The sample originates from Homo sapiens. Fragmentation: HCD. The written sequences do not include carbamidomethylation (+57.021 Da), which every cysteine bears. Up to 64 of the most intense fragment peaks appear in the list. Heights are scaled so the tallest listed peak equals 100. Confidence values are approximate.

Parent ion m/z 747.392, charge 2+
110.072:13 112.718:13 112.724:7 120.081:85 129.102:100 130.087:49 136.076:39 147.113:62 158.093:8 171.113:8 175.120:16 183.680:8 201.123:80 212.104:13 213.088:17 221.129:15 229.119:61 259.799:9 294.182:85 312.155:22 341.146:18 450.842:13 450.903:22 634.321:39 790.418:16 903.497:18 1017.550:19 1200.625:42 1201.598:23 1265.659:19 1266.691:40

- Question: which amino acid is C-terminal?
  K (lysine).

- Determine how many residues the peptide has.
  Its length is 12 residues.

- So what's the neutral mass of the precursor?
  Taking the proton mass 1.00728 off the m/z and then multiplying by 2 gives 1492.769 Da.

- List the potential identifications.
  VETFNLRPNEFK
How sure: confident, 99%
Next best: none

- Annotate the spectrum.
  147.113: y1; 294.182: y2; 634.321: y5; 790.418: y6; 903.497: y7; 1017.550: y8; 1265.659: y10; 229.119: b2; 129.102: y1-H2O; 130.087: y1-NH3; 312.155: b3-H2O; 201.123: a2; 212.104: int PN; 341.146: int PNE; 120.081: Imm-F